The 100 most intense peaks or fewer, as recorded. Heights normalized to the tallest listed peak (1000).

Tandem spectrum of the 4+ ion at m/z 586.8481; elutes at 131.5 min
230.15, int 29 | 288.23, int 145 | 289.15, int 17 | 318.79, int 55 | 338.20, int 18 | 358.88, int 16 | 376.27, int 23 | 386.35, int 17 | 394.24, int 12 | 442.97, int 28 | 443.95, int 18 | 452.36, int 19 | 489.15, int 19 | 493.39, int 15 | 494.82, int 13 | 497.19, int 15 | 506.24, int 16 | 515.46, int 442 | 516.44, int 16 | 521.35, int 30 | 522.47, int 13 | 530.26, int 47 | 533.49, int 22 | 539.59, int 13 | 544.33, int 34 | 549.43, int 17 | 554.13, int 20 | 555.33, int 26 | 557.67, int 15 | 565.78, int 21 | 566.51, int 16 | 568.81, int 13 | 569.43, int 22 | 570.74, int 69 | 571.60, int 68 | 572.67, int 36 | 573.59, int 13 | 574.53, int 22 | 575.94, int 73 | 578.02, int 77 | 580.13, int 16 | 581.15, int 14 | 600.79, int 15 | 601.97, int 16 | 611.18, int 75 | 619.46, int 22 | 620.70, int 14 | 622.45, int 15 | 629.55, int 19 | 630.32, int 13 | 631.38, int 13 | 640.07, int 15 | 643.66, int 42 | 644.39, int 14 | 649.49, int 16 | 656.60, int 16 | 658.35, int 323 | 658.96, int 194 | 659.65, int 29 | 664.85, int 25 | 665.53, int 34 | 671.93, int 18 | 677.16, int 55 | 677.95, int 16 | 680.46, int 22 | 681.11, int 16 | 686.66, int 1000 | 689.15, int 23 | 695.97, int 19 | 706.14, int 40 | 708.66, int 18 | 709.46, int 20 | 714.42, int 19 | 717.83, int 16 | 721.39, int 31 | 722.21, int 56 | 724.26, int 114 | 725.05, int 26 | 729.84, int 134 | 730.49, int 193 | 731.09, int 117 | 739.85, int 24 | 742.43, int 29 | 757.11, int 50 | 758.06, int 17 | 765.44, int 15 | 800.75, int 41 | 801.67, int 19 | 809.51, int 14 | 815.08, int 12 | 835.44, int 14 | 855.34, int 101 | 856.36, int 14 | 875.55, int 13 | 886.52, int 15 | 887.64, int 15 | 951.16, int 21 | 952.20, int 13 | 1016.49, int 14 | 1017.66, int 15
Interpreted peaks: {"288.23": "y2", "515.46": "y7++", "664.85": "y10++", "721.39": "y11++", "757.11": "y12++", "855.34": "y14++", "318.79": "b3++", "544.33": "b8++", "658.35": "b10++", "686.66": "b15+++", "724.26": "b16+++"}
Leading candidate: (+229.16)-SYRPVAIALDTK(+229.16)GPEIR, probability 99%
Mods: a TMT 6/10/11-plex tag on the N-terminus and a TMT 6/10/11-plex tag on K12
Molecular formula: C100[13C]8H180N26[15N]2O29
Precursor mass error: -2.0 ppm
Explained intensity: 47%
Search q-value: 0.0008
Termini: one end was not made by the enzyme

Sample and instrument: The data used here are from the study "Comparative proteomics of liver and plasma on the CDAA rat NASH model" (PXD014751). Sample organism: Rattus norvegicus. Sample details: strain: Han Wistar (RjHan:WI); time: 12 weeks on diet; diet: CDAA and CSAA animals mixed in one TMT plex. Proteins were subjected to digestion with trypsin. Recorded with CID fragmentation (instrument: Orbitrap Fusion Lumos). Expect fragment mass errors of up to 0.5 m/z.